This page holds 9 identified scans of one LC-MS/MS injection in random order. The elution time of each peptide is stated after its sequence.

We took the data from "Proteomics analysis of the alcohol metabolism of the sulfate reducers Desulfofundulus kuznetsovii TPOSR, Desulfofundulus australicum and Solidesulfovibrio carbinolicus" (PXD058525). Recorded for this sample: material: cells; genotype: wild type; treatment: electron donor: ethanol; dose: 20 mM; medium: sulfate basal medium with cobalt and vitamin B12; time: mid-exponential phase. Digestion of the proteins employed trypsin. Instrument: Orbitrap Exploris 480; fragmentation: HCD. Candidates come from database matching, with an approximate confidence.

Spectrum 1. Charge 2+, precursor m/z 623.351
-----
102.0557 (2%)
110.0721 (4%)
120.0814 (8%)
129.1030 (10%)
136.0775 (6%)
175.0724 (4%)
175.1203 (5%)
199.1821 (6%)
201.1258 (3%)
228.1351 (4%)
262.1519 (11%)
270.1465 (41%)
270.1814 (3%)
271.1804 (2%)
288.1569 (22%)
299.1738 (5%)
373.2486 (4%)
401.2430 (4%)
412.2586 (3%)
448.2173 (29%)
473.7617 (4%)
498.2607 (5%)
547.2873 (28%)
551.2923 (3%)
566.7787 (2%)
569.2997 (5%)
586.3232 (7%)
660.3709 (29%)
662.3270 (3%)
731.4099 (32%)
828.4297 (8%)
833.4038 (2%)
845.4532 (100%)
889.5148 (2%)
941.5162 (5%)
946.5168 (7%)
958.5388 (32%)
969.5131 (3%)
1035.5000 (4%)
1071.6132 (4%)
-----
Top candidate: SSLINALVGESR
Probability: 90%
Ions assigned: imm E = 102.06; b2+ = 175.07; y1+ = 175.12; int(SL) = 201.13; int(IN) = 228.14; y2+ = 262.15; b3-H2O+ = 270.15; int(LVG) = 270.18; b3+ = 288.16; int(INA) = 299.17; a4+ = 373.25; b4+ = 401.24; int(LINA) = 412.26; y4+ = 448.22; b5-NH3+ = 498.26; y5+ = 547.29; b6-NH3+ = 569.30; b6+ = 586.32; y6+ = 660.37; y7+ = 731.41; y8-NH3+ = 828.43; y8+ = 845.45; y9-NH3+ = 941.52; y9+ = 958.54; y10+ = 1071.61
Elution time: 31.1 minutes

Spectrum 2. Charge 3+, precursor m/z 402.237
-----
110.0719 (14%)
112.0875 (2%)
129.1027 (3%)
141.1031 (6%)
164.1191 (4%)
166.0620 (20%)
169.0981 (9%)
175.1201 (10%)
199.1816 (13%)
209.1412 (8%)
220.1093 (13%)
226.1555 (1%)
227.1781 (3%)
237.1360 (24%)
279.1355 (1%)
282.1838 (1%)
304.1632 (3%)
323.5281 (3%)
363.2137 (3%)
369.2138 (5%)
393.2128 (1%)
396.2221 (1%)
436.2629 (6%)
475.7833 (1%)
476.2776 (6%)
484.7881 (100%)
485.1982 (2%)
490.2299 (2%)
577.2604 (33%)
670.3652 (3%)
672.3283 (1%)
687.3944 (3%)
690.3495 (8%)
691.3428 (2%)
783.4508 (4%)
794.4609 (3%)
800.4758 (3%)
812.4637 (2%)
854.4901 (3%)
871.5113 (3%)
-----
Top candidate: VHPALGEAVRR
Probability: 99%
Ions assigned: imm H = 110.07; imm R-NH3 = 112.09; int(PA-CO) = 141.10; int(PA) = 169.10; y1+ = 175.12; a2+ = 209.14; b2+ = 237.14; int(PAL) = 282.18; y9+++ = 323.53; y10+++ = 369.21; y8++ = 436.26; y9-H2O++ = 475.78; y9-NH3++ = 476.28; y9++ = 484.79; y6-NH3+ = 670.37; y6+ = 687.39; y7-NH3+ = 783.45; y7+ = 800.48; y8-NH3+ = 854.49; y8+ = 871.51
Elution time: 8.5 minutes

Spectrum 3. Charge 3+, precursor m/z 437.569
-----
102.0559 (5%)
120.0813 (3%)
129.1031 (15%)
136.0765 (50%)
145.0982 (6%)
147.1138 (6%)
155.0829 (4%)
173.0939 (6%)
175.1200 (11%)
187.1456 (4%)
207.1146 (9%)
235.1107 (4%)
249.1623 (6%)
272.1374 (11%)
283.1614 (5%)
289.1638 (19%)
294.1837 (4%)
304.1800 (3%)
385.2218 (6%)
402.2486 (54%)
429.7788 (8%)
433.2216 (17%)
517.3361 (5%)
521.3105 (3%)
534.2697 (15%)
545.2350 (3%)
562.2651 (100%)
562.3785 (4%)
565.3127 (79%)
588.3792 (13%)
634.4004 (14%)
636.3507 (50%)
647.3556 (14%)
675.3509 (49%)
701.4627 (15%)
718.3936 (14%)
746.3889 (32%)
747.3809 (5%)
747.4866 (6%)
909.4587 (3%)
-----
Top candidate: RFEELAYLNR
Probability: 99%
Ions assigned: imm E = 102.06; imm F = 120.08; imm Y = 136.08; y1+ = 175.12; int(AY-CO) = 207.11; int(AY) = 235.11; y2-NH3+ = 272.14; y4++ = 283.16; y2+ = 289.16; b2+ = 304.18; y3-NH3+ = 385.22; y3+ = 402.25; b3+ = 433.22; a4+ = 534.27; b4-NH3+ = 545.24; b4+ = 562.27; y4+ = 565.31; y5+ = 636.35; a5+ = 647.36; b5+ = 675.35; a6+ = 718.39; b6+ = 746.39; b7+ = 909.46
Elution time: 24.5 minutes

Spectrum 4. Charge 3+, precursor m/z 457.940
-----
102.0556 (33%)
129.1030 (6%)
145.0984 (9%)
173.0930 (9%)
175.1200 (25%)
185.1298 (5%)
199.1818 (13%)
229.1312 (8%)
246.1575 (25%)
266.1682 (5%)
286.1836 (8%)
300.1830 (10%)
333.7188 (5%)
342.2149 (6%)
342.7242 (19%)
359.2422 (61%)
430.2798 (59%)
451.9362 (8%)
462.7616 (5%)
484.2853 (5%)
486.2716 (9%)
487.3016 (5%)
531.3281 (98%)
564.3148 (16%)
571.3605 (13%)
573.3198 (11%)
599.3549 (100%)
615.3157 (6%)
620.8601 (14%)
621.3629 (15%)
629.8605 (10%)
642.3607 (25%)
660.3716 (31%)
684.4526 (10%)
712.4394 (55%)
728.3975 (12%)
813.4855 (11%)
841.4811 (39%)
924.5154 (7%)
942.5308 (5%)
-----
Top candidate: LIRSELETALAR
Probability: 99%
Ions assigned: imm E = 102.06; int(TA-CO) = 145.10; int(TA) = 173.09; y1+ = 175.12; int(AL) = 185.13; a2+ = 199.18; y2-NH3+ = 229.13; y2+ = 246.16; y5++ = 266.17; b5++ = 300.18; y3-NH3+ = 342.21; y3+ = 359.24; y4+ = 430.28; precursor-H2O+++ = 451.94; b8-H2O++ = 462.76; int(IRSE) = 486.27; y5+ = 531.33; y10-H2O++ = 564.31; a5+ = 571.36; y10++ = 573.32; b5+ = 599.35; y11-H2O++ = 620.86; y11-H2O++ iso1 = 621.36; y11++ = 629.86; y6-H2O+ = 642.36; y6+ = 660.37; b6+ = 712.44; a7+ = 813.49; b7+ = 841.48; b8-H2O+ = 924.52; b8+ = 942.53
Elution time: 23.1 minutes

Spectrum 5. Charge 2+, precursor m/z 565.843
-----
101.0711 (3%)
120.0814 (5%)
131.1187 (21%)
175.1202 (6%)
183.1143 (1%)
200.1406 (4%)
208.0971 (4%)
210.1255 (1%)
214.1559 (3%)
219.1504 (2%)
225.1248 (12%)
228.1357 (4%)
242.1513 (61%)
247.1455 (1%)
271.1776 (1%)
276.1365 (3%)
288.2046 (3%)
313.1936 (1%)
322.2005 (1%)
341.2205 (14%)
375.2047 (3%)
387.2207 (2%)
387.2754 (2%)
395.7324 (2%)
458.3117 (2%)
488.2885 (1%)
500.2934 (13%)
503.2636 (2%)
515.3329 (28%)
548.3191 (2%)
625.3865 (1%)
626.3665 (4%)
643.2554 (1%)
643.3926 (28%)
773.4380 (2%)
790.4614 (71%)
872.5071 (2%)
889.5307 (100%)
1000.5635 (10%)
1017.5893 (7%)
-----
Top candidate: IQVFQGAVLR
Probability: 99%
Ions assigned: imm Q = 101.07; imm F = 120.08; y1+ = 175.12; int(QV-CO) = 200.14; a2+ = 214.16; int(VF-CO) = 219.15; b2-NH3+ = 225.12; int(QV) = 228.14; b2+ = 242.15; int(VF) = 247.15; y2-NH3+ = 271.18; int(FQ) = 276.14; y2+ = 288.20; y6++ = 322.20; b3+ = 341.22; int(QVF) = 375.20; y7-NH3++ = 387.22; y3+ = 387.28; y7++ = 395.73; y4+ = 458.31; b4+ = 488.29; int(QVFQ) = 503.26; y5+ = 515.33; y6-NH3+ = 626.37; y6+ = 643.39; y7-NH3+ = 773.44; y7+ = 790.46; y8-NH3+ = 872.51; y8+ = 889.53; y9-NH3+ = 1000.56; y9+ = 1017.59
Elution time: 26.6 minutes

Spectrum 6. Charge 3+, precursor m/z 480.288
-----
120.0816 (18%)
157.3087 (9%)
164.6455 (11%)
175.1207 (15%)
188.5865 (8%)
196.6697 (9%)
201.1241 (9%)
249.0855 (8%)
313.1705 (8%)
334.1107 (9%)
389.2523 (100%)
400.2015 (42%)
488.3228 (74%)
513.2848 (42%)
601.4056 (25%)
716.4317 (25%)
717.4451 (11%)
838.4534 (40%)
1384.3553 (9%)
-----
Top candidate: YVHLPLDLVTLR
Probability: 99%
Ions assigned: y1+ = 175.12; int(VT) = 201.12; y3+ = 389.25; b3+ = 400.20; y4+ = 488.32; b4+ = 513.28; y5+ = 601.41; y6+ = 716.43; b7+ = 838.45
Elution time: 35.0 minutes

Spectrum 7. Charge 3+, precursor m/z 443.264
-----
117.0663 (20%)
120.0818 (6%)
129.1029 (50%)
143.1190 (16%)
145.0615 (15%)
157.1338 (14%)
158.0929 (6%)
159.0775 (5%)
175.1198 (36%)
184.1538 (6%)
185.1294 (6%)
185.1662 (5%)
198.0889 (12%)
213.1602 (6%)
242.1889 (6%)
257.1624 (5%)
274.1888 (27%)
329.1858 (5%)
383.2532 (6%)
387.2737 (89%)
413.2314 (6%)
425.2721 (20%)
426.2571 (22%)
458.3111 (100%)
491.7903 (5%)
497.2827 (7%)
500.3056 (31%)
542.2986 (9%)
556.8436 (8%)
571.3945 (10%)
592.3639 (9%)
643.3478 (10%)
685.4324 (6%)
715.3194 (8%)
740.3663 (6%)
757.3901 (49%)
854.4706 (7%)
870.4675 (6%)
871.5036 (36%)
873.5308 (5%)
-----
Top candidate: GSALKGENLALVR
Probability: 99%
Ions assigned: a2+ = 117.07; b2+ = 145.06; int(AL-CO) = 157.13; y1-NH3+ = 158.09; int(SA) = 159.08; y1+ = 175.12; int(AL) = 185.13; int(LV-CO) = 185.17; b3-H2O+ = 198.09; int(LV) = 213.16; int(LK) = 242.19; y2-NH3+ = 257.16; y2+ = 274.19; b4+ = 329.19; y3+ = 387.27; y4+ = 458.31; y9-NH3++ = 491.79; y9++ = 500.31; y10++ = 556.84; y5+ = 571.39; y11++ = 592.36; b7+ = 643.35; y6+ = 685.43; b8-NH3+ = 740.37; b8+ = 757.39; y8-NH3+ = 854.47; b9+ = 870.47; y8+ = 871.50
Elution time: 18.3 minutes

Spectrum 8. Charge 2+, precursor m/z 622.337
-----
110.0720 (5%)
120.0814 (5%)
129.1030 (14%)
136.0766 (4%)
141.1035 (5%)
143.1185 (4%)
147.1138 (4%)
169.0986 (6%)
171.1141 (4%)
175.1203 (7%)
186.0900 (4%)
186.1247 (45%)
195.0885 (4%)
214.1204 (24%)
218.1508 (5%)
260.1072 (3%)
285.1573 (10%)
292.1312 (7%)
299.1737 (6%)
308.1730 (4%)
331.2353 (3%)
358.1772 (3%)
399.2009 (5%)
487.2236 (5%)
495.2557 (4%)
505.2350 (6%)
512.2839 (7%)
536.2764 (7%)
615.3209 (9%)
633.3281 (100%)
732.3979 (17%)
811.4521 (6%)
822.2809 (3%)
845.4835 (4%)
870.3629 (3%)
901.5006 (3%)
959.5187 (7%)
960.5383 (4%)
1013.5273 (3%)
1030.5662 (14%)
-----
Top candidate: NVANLVPPYEK
Probability: 90%
Ions assigned: y1-H2O+ = 129.10; imm Y = 136.08; int(VA-CO) = 143.12; y1+ = 147.11; int(VA) = 171.11; int(AN) = 186.09; a2+ = 186.12; b2+ = 214.12; b3+ = 285.16; int(ANL) = 299.17; int(PPY) = 358.18; b4+ = 399.20; int(PPYE) = 487.22; b5-NH3+ = 495.26; b5+ = 512.28; y4+ = 536.28; y5-H2O+ = 615.32; y5+ = 633.33; y6+ = 732.40; y7+ = 845.48; y8+ = 959.52; y9+ = 1030.57
Elution time: 23.8 minutes

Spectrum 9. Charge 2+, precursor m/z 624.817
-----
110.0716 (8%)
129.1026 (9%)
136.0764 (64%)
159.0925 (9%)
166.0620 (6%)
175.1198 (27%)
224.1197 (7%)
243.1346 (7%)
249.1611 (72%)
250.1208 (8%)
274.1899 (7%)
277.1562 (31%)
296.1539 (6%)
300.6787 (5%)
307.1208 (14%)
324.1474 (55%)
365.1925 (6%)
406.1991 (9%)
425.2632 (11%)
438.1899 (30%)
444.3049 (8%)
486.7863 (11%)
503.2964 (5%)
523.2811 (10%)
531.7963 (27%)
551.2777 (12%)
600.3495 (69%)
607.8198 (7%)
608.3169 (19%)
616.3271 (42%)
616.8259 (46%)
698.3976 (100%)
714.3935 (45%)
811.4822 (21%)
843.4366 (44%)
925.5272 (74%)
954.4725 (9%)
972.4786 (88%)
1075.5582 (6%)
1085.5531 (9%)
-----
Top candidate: YLEENPTQVR
Probability: 99%
Ions assigned: imm Y = 136.08; y1+ = 175.12; int(LE) = 243.13; a2+ = 249.16; y2+ = 274.19; b2+ = 277.16; y5++ = 300.68; b3+ = 406.20; y4+ = 503.30; y5+ = 600.35; y6+ = 714.39; y7+ = 843.44; y8-H2O+ = 954.47; y8+ = 972.48
Probably co-isolated: WHNIPQGQLR, 2+, precursor 624.84. Ions: b2+ = 324.15; b3+ = 438.19; b4+ = 551.28; y6+ = 698.40; y7+ = 811.48; y8+ = 925.53
Elution time: 15.5 minutes